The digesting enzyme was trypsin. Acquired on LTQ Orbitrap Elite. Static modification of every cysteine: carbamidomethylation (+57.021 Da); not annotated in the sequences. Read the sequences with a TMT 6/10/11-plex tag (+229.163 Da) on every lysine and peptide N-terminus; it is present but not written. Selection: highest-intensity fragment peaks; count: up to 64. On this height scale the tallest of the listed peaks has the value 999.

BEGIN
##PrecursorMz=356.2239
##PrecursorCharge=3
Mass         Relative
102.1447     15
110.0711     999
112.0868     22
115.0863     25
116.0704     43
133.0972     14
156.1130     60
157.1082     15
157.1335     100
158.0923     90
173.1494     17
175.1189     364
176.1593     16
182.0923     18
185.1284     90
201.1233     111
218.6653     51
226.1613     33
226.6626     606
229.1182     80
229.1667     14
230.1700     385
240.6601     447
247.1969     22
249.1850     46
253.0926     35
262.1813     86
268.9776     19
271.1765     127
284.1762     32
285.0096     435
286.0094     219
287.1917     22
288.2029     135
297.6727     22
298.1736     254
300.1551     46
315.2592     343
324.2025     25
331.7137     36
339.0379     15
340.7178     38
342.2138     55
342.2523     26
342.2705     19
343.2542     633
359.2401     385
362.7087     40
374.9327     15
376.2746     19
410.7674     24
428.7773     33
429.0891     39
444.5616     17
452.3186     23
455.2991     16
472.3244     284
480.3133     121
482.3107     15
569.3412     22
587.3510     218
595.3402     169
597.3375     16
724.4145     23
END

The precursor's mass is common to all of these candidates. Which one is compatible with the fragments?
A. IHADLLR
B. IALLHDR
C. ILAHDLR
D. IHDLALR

The answer is IHDLALR, option D. The matched b and y ions number 8 for A, 4 for B, 5 for C and 12 for D.

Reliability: confident, 99%
Marked peaks: 110.0711 (Imm-H) | 112.0868 (Imm-R-17) | 157.1082 (y1-18) | 157.1335 (LA-28 internal) | 158.0923 (y1-17) | 175.1189 (y1) | 185.1284 (LA internal) | 201.1233 (DL-28 internal) | 229.1182 (DL internal) | 230.1700 (intact tag) | 240.6601 (b2(2+)) | 253.0926 (HD internal) | 271.1765 (y2-17) | 288.2029 (y2) | 298.1736 (b3(2+)) | 300.1551 (DLA internal) | 315.2592 (a1) | 342.2138 (y3-17) | 343.2542 (b1) | 359.2401 (y3) | 362.7087 (y6(2+)) | 452.3186 (a2) | 455.2991 (y4-17) | 472.3244 (y4) | 480.3133 (b2) | 569.3412 (y5-18) | 587.3510 (y5) | 595.3402 (b3) | 724.4145 (y6)